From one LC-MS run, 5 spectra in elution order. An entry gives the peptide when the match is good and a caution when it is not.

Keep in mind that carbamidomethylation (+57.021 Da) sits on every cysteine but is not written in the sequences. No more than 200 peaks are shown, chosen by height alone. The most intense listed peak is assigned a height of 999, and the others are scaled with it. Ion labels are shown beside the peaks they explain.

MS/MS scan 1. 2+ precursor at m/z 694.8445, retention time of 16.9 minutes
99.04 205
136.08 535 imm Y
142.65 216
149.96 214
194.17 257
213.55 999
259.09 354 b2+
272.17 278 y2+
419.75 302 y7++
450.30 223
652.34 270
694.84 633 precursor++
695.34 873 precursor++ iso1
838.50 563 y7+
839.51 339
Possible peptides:
1) EEYEGPNK[Acetyl]KPR 0.45
2) EEYEGPNKK[Acetyl]PR 0.45
The doubt is over which residue is modified.

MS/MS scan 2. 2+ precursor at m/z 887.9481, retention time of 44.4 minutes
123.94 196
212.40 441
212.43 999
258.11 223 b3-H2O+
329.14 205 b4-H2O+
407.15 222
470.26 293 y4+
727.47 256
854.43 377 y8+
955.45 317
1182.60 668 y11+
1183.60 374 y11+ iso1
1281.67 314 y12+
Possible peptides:
1) TSSAFVGK[Acetyl]TPEASPEPK 0.90
Backbone bonds with an ion: 4 of 16
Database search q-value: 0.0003

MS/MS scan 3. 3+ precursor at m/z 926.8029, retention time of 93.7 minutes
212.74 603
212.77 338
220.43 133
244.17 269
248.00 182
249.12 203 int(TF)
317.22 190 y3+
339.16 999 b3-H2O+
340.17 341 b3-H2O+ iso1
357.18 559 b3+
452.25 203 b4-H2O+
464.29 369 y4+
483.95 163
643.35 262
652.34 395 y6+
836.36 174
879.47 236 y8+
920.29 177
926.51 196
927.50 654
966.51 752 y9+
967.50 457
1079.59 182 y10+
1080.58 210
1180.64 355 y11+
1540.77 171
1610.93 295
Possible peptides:
1) EGK[Acetyl]LQPHEFQGGTFTISNLGMFGIK 0.90
Backbone bonds with an ion: 8 of 24
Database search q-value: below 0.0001

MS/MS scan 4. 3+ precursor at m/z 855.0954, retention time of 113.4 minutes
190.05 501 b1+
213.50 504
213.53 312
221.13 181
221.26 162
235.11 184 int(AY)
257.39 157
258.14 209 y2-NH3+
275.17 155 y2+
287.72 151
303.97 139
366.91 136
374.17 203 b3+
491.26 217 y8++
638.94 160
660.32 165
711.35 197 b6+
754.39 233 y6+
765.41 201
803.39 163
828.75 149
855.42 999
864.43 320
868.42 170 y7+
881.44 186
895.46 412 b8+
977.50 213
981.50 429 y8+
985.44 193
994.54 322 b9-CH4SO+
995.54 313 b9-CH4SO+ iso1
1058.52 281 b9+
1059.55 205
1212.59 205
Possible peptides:
1) [Acetyl]-M[Oxidation]IASHLLAYFFTELNHDQVQK 0.90
Backbone bonds with an ion: 9 of 20
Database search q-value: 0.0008

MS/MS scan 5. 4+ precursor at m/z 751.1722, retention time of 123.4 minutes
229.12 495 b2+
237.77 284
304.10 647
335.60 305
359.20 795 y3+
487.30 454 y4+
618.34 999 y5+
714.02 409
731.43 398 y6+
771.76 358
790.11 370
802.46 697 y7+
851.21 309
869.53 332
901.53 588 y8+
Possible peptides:
1) DLLDDLK[Acetyl]SELTGKFEKLIVALMKPSR 0.45
2) DLLDDLKSELTGK[Acetyl]FEKLIVALMKPSR 0.25
3) DLLDDLKSELTGKFEK[Acetyl]LIVALMKPSR 0.15
The doubt is over which residue is modified.

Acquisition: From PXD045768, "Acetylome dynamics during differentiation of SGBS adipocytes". The sample was obtained from Homo sapiens. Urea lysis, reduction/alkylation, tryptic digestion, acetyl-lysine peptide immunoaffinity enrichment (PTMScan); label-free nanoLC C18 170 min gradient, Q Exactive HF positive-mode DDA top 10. Sample conditions: strain: SGBS; material: differentiating adipocytes (cells); treatment: adipogenic differentiation; extract: acetyl-lysine immunoaffinity enriched peptides. The proteins were cleaved with trypsin. Spectrometer: Q Exactive HF.